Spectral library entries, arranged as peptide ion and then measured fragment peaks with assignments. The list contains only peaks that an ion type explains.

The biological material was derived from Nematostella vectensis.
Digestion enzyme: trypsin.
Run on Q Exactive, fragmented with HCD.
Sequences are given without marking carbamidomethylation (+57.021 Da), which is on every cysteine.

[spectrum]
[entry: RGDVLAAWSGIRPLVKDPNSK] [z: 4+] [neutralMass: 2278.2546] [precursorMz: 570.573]
# m/z	norm. int. (%)	annotation
159.092	94	imm(W)
212.103	9	int(PN)
230.128	6	y6+++
234.144	12	y2
258.123	8	int(AW)
271.158	6	b5++
306.676	7	b6++
329.157	25	b3
427.231	7	y4-H2O
428.225	59	b4
445.241	91	y4
513.315	10	a5
532.967	6	y14+++
541.309	59	b5
560.267	10	y5
584.353	17	a6
612.347	85	b6
641.859	6	b12++
655.388	24	a7
662.391	35	y12++
683.383	100	b7
688.366	6	y6
696.904	11	y13-H2O++
697.394	15	y13-NH3++
705.906	96	y13++
789.941	6	y14-H2O++
798.948	42	y14++
834.460	17	y15++
869.985	15	y16++
Estimated confidence: 99%

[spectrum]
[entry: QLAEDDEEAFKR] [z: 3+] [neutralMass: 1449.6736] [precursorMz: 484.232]
# m/z	norm. int. (%)	annotation
101.071	33	a1
102.055	73	imm(E)
120.081	46	imm(F)
173.092	50	int(AE-CO)
175.119	58	y1
191.118	11	int(AF-CO)
201.087	49	int(AE)
214.155	40	a2
219.112	14	int(AF)
224.139	23	b2-H2O
225.123	21	b2-NH3
227.066	8	int(ED-H2O)
231.062	13	int(DD)
242.150	9	b2
245.077	19	int(ED)
261.164	21	y4++
295.176	9	b3-H2O
296.160	12	b3-NH3
303.214	31	y2
316.679	24	y5-H2O++
325.685	14	y5++
342.093	10	int(EDD-H2O)
360.105	12	int(EDD)
381.200	40	y6-H2O++
390.206	22	y6++
424.219	12	b4-H2O
447.718	38	y7++
450.282	55	y3
478.228	100	p-H2O+++
505.232	79	y8++
521.319	72	y4
539.245	18	b5-H2O
560.748	67	y9-H2O++
569.755	44	y9++
605.272	81	y10++
650.361	51	y5
654.273	47	b6-H2O
779.404	22	y6
783.313	25	b7-H2O
894.436	16	y7
912.351	10	b8-H2O
1009.452	28	y8
Estimated confidence: 99%